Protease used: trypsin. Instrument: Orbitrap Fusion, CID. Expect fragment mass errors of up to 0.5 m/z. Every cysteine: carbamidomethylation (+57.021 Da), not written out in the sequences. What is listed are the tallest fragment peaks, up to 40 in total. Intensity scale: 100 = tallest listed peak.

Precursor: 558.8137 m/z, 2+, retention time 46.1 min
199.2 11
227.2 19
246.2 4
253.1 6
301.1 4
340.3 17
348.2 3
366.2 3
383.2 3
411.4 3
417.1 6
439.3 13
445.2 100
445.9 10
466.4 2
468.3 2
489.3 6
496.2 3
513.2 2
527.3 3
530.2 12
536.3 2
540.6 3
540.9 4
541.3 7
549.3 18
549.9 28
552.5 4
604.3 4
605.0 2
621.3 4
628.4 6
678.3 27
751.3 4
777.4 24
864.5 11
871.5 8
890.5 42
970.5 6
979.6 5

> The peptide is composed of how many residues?
Number of residues: 11.

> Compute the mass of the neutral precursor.
M = (m/z − 1.00728) × 2 = 1115.613 Da.

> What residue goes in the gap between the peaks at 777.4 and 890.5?
The residue matching the gap of 113.1 is leucine or isoleucine (L/I), residue mass 113.1.

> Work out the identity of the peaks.
621.3 y6, 678.3 y7, 777.4 y8, 890.5 y9, 445.9 y9++, 227.2 b2, 340.3 b3, 439.3 b4, 496.2 b5, 970.5 b10, 489.3 y5-NH3, 604.3 y6-NH3, 199.2 a2, 411.4 a4, 549.9 parent-H2O++

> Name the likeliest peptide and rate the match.
IIIVGDSNTGK (very strong)